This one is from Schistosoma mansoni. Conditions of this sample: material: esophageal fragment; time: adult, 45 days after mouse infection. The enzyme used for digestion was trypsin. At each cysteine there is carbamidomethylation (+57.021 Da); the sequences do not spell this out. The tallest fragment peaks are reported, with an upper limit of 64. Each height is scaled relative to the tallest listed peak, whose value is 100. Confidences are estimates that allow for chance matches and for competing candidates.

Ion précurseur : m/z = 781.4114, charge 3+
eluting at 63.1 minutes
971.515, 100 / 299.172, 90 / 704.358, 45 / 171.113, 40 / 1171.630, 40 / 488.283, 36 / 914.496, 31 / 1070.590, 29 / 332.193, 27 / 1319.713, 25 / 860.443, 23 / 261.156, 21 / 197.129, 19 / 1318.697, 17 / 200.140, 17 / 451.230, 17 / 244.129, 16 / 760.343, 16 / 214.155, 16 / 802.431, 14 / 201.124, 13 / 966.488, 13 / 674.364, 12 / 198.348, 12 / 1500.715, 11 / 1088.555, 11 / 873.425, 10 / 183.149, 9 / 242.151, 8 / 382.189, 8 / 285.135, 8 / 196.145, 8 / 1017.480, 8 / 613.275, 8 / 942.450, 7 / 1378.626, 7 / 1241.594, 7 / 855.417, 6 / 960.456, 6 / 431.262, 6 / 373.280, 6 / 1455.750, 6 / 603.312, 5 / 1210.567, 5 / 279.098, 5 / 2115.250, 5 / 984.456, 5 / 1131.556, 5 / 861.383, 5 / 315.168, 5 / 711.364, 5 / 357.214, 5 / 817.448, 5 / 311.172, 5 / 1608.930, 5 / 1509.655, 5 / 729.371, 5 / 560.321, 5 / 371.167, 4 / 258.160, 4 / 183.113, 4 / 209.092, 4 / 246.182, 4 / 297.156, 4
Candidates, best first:
* GIQISGSPFHFTVGPITDGVANK (almost certain, 99%)
Precursor mass error: +2.4 ppm
Matched intensity: 62%
Bonds covered: 15 of 22
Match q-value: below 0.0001
Precursor neutral mass: 2341.212 Da
Assigned peaks:
- 171.113: b2
- 183.113: int(IS-H2O)
- 201.124: int(IS)
- 214.155: int(IQ-CO)
- 242.151: int(IQ)
- 244.129: y2-NH3
- 261.156: y2
- 285.135: int(FH)
- 299.172: b3
- 315.168: y3-NH3
- 332.193: y3
- 382.189: int(PFH)
- 431.262: y4
- 488.283: y5
- 603.312: y6
- 704.358: y7
- 729.371: int(PFHFTV)
- 817.448: y8
- 914.496: y9
- 971.515: y10
- 1070.590: y11
- 1171.630: y12
- 1318.697: y13
- 1455.750: y14